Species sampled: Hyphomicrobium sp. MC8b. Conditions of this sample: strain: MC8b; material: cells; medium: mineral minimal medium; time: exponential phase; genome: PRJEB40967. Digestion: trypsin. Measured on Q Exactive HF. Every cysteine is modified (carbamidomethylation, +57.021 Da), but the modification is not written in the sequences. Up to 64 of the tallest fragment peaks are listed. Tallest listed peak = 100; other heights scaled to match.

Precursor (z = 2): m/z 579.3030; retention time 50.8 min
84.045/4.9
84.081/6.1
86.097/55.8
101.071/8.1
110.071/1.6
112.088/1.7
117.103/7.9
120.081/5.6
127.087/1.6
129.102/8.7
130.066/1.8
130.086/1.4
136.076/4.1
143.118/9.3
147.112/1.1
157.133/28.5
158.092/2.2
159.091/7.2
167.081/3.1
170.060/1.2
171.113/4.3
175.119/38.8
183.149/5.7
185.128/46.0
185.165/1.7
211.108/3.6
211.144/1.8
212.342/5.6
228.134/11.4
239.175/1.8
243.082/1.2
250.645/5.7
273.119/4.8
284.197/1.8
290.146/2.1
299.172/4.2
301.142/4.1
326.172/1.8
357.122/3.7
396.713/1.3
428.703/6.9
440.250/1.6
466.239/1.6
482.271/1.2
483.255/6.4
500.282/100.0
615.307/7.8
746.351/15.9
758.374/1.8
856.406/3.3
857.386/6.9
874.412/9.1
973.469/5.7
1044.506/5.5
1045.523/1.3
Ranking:
#1 IAVQMDPIDR (confidence 99%)
Monoisotopic mass: 1156.5910 Da
Bonds covered: 8 of 9
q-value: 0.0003
What each peak is:
imm Q-NH3: 84.045
imm L/I: 86.097
imm Q: 101.071
imm R-NH3: 112.088
int AV-CO: 143.118
a2: 157.133
y1-NH3: 158.092
int AV: 171.113
y1: 175.119
int PI-CO: 183.149
b2: 185.128
int PI: 211.144
int VQ: 228.134
y2-NH3: 273.119
b3: 284.197
y2: 290.146
int AVQ: 299.172
int DPI: 326.172
y7-H2O^2+: 428.703
y4-H2O: 482.271
y4-NH3: 483.255
y4: 500.282
y5: 615.307
y6: 746.351
y7-H2O: 856.406
y7-NH3: 857.386
y7: 874.412
y8: 973.469
y9: 1044.506